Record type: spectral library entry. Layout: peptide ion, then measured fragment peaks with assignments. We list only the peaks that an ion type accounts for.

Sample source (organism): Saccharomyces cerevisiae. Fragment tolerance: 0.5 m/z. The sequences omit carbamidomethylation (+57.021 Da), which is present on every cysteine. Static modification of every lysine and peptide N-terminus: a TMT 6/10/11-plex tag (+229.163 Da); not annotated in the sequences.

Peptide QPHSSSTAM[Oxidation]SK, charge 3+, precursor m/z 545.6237
(376.25 13) y1; (463.15 54) y2; (504.37 100) b8-H2O++; (513.21 40) b8++ or y8-H2O++; (539.63 56) prec-H2O+++;
(586.69 35) b9++; (592.31 23) b3; (610.20 63) y3; (681.24 32) y4
Match confidence: secure, 99%

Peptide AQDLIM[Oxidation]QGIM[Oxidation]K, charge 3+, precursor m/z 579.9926
(318.76 6) y3++; (347.14 7) y4++; (376.23 13) y1; (411.22 15) b2-H2O or y5++; (459.26 19) b6++;
(484.77 24) y6++; (523.22 75) y2; (524.26 10) y2 iso1; (541.15 4) y7++; (551.82 100) b8++;
(574.13 9) prec-H2O+++; (608.33 34) b9++; (636.34 9) y3; (657.27 7) b4; (681.92 16) b10++;
(693.28 14) y4; (770.39 28) b5; (771.49 4) b5 iso1; (821.30 6) y5; (1045.35 4) b7;
(1102.40 6) b8
Match confidence: secure, 99%